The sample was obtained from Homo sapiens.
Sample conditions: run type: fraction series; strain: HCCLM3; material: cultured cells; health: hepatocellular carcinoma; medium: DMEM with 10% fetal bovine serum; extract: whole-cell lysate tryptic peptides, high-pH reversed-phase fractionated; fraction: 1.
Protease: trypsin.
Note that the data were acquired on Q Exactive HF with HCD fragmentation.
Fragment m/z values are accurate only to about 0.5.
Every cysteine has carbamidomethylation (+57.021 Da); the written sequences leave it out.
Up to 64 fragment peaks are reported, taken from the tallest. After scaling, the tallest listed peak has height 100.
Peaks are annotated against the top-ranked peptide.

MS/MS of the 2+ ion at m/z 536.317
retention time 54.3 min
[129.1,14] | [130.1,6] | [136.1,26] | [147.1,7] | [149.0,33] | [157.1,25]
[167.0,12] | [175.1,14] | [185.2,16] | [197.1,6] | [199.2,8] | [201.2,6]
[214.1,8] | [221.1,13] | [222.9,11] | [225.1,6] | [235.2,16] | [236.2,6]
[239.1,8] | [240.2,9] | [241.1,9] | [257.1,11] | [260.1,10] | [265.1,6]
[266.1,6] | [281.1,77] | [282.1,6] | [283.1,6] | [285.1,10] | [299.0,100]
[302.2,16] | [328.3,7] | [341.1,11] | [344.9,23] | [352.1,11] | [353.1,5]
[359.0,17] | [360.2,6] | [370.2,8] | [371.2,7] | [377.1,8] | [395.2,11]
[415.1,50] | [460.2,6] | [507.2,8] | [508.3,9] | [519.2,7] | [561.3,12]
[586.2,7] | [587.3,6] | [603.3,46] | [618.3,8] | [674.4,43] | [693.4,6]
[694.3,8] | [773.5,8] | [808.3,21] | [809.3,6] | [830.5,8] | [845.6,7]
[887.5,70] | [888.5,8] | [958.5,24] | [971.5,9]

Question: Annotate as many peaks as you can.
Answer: 299.0 b4 | 281.1 b4-H2O | 887.5 y9 | 603.3 y5 | 674.4 y6 | 157.1 a2 or y1-H2O | 958.5 y10 | 302.2 y5++ | 185.2 b2 | 175.1 y1 | 167.0 b2-H2O | 830.5 y8 | 214.1 a3 | 370.2 a5 | 888.5 y9 M+1 | 773.5 y7 | 586.2 y5-NH3 | 225.1 b3-NH3

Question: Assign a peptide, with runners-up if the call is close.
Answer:
- LAGGVAPALFR, probability 99%

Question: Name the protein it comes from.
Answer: Fermitin family homolog 3 (FERMT3, Q86UX7), residues 169 to 179.